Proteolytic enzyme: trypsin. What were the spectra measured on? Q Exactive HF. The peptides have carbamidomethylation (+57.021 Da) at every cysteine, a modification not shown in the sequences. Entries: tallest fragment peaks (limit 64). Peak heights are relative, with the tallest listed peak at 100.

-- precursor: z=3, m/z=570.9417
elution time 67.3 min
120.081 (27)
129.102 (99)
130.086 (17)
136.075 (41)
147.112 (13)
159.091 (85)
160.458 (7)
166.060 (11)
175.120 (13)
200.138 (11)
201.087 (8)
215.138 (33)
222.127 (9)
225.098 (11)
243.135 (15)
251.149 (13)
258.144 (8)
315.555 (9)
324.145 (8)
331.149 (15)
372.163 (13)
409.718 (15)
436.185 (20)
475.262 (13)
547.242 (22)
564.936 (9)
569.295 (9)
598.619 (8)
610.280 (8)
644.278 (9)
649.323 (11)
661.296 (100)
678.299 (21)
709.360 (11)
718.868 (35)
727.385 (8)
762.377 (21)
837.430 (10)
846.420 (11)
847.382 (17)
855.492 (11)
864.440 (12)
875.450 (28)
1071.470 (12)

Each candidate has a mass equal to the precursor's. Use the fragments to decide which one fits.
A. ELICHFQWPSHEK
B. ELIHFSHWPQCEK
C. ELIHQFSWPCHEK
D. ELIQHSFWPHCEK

Answer: B (ELIHFSHWPQCEK). Matched b and y ion counts: 3 for A, 10 for B, 3 for C and 4 for D.

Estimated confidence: confident, 99%
Fragment assignments:
y5: 661.296
y1-H2O: 129.102
immonium W: 159.091
a2: 215.138
immonium F: 120.081
y10++: 678.299
y3: 436.185
y1-NH3: 130.086
y6: 847.382
b2: 243.135
y5++: 331.149
y1: 147.112
b4-H2O: 475.262
IH internal: 251.149
b7: 864.440
y8: 1071.470
SH internal: 225.098
b6-H2O: 709.360
b7-H2O: 846.420
y5-NH3: 644.278
precursor-H2O+++: 564.936
y2-H2O: 258.144
b6: 727.385
HW internal: 324.145